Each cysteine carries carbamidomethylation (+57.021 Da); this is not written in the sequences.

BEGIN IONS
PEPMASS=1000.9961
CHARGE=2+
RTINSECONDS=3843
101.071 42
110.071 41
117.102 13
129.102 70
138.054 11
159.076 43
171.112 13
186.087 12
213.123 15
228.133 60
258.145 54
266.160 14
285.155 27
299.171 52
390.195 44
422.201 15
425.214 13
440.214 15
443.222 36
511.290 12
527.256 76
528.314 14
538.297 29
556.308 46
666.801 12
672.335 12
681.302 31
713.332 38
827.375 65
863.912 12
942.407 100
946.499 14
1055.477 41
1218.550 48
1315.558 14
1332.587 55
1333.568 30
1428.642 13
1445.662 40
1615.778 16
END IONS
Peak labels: 101.07 = imm. Q; 110.07 = imm. H; 159.08 = b2; 171.11 = int. AV; 186.09 = int. QG; 228.13 = int. VQ; 258.15 = b3; 266.16 = int. HK; 285.16 = int. VQG; 299.17 = int. AVQ; 390.20 = y3; 425.21 = b5-H2O; 443.22 = b5; 527.26 = y4; 528.31 = a6; 538.30 = b6-H2O; 556.31 = b6; 666.80 = y10^2; 713.33 = y5; 827.38 = y6; 863.91 = y14-NH3^2; 942.41 = y7; 946.50 = b9; 1055.48 = y8; 1218.55 = y9; 1315.56 = y10-NH3; 1332.59 = y10; 1428.64 = y11-NH3; 1445.66 = y11; 1615.78 = y13
Top candidate: SAVQGLLNYIN[+0.9840]NWHKQD
Conf.: 90%
Lower-ranked matches: SAVQGLLNYINN[+0.9840]WHKQD (prob. 5%)
The fragments leave the site open.
Modified residues: deamidation on N11 | Elemental formula: C89H133N25O28 | Precursor error: +1.2 ppm | Backbone bonds with an ion: 13 of 16 | Protein match: Izumo sperm-egg fusion protein 4 (IZUMO4, Q1ZYL8) | Precursor neutral mass: 1999.978 Da | Residues whose order the peaks leave open: S1-A2, K15-D17

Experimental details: The sample material stems from Homo sapiens. Recorded for this sample: material: ejaculated spermatozoa. Ion dissociation was performed by HCD.